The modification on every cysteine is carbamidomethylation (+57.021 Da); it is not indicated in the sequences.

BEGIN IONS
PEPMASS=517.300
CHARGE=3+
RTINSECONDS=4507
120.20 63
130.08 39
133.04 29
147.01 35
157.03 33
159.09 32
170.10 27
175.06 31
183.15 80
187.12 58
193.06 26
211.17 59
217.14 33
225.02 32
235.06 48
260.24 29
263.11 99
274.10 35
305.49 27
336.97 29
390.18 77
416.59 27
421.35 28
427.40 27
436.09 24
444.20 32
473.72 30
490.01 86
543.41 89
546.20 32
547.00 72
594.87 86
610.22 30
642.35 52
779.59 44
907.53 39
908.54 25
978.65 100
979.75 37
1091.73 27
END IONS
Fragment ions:
175.06: y1 +R
444.20: y4 +VIG
543.41: y5 +V
642.35: y6 +V
779.59: y7 +H
390.18: y7(2+)
907.53: y9 +GA
978.65: y10 +A
490.01: y10(2+)
1091.73: y11 +I
546.20: y11(2+)
594.87: y12(2+) +P
263.11: b2 +FD
157.03: y1-H2O
427.40: y4-NH3
235.06: a2
120.20: F immonium
979.75: y10 M+1
Top hit: FDVPIAGAHVVVIGR [0.99]
PTMs: none
Molecular formula: C72H116N20O18
Bond coverage: 10 of 14
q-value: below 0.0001
Protein match: Bifunctional protein FolD (folD, A0QSY5)
Residues: 152-166
Taxon: Mycolicibacterium smegmatis
Neutral mass: 1548.878 Da
Order taken from the database: F1-D2, G7-A8, V12-G14

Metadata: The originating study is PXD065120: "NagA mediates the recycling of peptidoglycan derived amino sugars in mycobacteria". The analysed material came from Mycolicibacterium smegmatis. Recorded for this sample: material: whole cells; medium: Middlebrook 7H9; time: mid-exponential phase (OD600 0.8); genotype: wild type. Proteins were digested with trypsin. Spectra from Orbitrap Fusion. Expect fragment mass errors of up to 0.5 m/z.